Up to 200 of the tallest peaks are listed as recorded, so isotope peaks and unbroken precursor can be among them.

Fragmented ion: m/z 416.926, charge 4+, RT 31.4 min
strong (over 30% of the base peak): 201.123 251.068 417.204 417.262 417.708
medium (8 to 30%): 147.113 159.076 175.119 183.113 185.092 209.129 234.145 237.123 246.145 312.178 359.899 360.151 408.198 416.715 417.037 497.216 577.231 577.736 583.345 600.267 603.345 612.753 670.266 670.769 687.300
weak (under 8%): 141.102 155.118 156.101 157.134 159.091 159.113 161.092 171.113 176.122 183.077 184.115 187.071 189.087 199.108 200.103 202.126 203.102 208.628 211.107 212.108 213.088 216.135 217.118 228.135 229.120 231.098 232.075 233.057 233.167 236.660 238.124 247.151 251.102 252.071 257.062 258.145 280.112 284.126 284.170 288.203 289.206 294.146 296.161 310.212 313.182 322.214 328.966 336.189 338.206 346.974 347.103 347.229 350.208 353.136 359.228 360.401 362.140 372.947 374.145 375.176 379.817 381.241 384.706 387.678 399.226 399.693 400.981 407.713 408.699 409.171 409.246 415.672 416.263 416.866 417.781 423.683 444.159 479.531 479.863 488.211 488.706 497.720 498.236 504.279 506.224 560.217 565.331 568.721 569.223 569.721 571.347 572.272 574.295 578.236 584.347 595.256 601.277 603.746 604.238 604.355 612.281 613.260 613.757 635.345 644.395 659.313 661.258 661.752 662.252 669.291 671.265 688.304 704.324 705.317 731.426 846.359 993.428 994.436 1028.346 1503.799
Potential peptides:
#1 EVPDAC(cam)FN(-nh3)HNGEHR - leaning
Precursor neutral mass: 1663.675 Da
Assignments:
ion	m/z
y(1)	175.119
y(1) M+1	176.122
a(2)	201.123
a(2) M+1	202.126
b(2)-18	211.107
b(2)-18 M+1	212.108
b(2)	229.120
int(PDA)	284.126
y(2)	312.178
y(2) M+1	313.182
int(DAC(cam))	347.103
y(12)^4+	359.899
y(12)^4+ M+1	360.151
y(12)^4+ M+2	360.401
y(6)^2+	375.176
y(7)^2+	423.683
y(12)^3+	479.531
y(12)^3+ M+1	479.863
y(8)-18^2+	488.211
y(8)-17^2+	488.706
y(8)^2+	497.216
y(8)^2+ M+1	497.720
y(4)	498.236
y(9)-17^2+	568.721
y(9)-17^2+ M+1	569.223
y(9)-17^2+ M+2	569.721
y(9)^2+	577.231
y(9)^2+ M+1	577.736
y(9)^2+ M+2	578.236
y(5)-17	595.256
y(5)	612.281
y(10)^2+	612.753
y(10)^2+ M+1	613.260
y(10)^2+ M+2	613.757
y(11)-18^2+	661.258
y(11)-17^2+	661.752
y(11)-17^2+ M+1	662.252
y(11)^2+	670.266
y(11)^2+ M+1	670.769
y(7)	846.359
y(8)	993.428
y(8) M+1	994.436

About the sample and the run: Sample origin: Mus musculus. Sample details: genotype: wild type; material: platelet releasate; treatment: thrombin 0.5 U/ml; time: 5 min; sex: male. The peptides result from digestion with trypsin. Acquisition details: instrument Q Exactive HF, fragmentation HCD.